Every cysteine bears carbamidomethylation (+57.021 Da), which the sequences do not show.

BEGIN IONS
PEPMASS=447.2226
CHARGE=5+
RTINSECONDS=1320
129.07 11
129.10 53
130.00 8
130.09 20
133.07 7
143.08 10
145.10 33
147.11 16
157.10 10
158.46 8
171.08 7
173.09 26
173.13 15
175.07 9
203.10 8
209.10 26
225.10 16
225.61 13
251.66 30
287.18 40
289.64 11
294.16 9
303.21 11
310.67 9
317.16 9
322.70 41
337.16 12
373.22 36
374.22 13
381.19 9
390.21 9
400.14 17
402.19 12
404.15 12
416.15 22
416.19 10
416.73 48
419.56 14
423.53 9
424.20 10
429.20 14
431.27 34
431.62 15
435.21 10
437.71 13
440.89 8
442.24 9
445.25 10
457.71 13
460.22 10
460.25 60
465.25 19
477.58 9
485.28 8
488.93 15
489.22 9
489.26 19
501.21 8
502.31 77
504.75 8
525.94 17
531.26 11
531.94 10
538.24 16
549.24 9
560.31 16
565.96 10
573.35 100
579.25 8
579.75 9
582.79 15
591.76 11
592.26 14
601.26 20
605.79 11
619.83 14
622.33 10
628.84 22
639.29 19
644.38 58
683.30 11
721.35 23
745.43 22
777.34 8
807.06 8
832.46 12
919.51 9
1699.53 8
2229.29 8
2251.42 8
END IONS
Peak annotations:
147.11 → y1
303.21 → y2
431.27 → y3
502.31 → y4
251.66 → y4++
573.35 → y5
287.18 → y5++
644.38 → y6
322.70 → y6++
745.43 → y7
373.22 → y7++
832.46 → y8
416.73 → y8++
919.51 → y9
460.25 → y9++
560.31 → y11++
628.84 → y12++
419.56 → y12+++
465.25 → y13+++
488.93 → y14+++
531.94 → y15+++
337.16 → b3
424.20 → b4
538.24 → b5
639.29 → b6
129.10 → y1-H2O
130.09 → y1-NH3
485.28 → y4-NH3
619.83 → y12-H2O++
591.76 → b11-H2O++
143.08 → internal AA
145.10 → internal TA-CO
173.09 → internal TA
175.07 → internal SS
209.10 → internal AH
225.10 → internal HS
489.26 → y14+++ iso1
592.26 → b11-H2O++ iso1
Proposed sequence: [Carbamyl]-GVHSNTEAHHSISSTAAAQRK [90%]
Chemical formula: C90H146N34O33
Share of listed intensity explained: 64%
Bonds covered: 17 of 20
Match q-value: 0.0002
Protein: Titin isoform X1 (LOC113495447, A0A7E5VNR1)
Species: Trichoplusia ni
Observed mass: 2231.077 Da
Order not shown by the fragments: G1-H3, S11-I12

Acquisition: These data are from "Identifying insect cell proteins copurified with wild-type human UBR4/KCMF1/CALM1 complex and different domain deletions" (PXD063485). organism=Trichoplusia ni. Recorded for this sample: strain: High Five cells; material: purified recombinant human UBR4/KCMF1/CALM1 complex with copurified insect proteins; extract: HisTrap affinity and size-exclusion purification. The proteins underwent trypsin digestion. Measured on Orbitrap Exploris 480 (HCD).